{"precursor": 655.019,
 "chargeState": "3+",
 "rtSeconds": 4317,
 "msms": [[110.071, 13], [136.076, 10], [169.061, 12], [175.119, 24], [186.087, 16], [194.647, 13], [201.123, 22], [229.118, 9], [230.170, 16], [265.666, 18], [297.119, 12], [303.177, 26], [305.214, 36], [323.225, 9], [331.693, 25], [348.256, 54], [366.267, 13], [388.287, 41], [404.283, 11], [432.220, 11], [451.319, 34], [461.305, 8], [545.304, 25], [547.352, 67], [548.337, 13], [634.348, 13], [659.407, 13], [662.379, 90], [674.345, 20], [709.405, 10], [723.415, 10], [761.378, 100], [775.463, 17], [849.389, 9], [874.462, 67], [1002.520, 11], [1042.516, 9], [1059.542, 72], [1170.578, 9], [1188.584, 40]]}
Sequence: NK(tmtpro)DLEGQLSELEQR
ID confidence: 99%
Theoretical neutral mass: 1962.0343 Da
Bonds covered: 12 of 13
Species: Rattus norvegicus
Measured neutral mass: 1962.035 Da
Order not shown by the fragments: N1-K2
Fragment matches:
* 175.119 = y1
* 303.177 = y2
* 432.220 = y3
* 545.304 = y4
* 674.345 = y5
* 761.378 = y6
* 874.462 = y7
* 1002.520 = y8
* 1059.542 = y9
* 1188.584 = y10
* 547.352 = b2
* 662.379 = b3
* 331.693 = b3^2
* 775.463 = b4
* 1042.516 = y9-NH3
* 1170.578 = y10-H2O
* 265.666 = b2-NH3^2
* 186.087 = int GQ
* 201.123 = int LS
* 229.118 = int DL
* 548.337 = int K(tmtpro)D
* 305.214 = intact tag

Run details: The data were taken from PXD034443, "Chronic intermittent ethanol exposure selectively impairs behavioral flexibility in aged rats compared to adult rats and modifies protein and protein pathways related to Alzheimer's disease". Biological source: Rattus norvegicus. The proteins were cleaved with trypsin. Spectra from Q Exactive HF.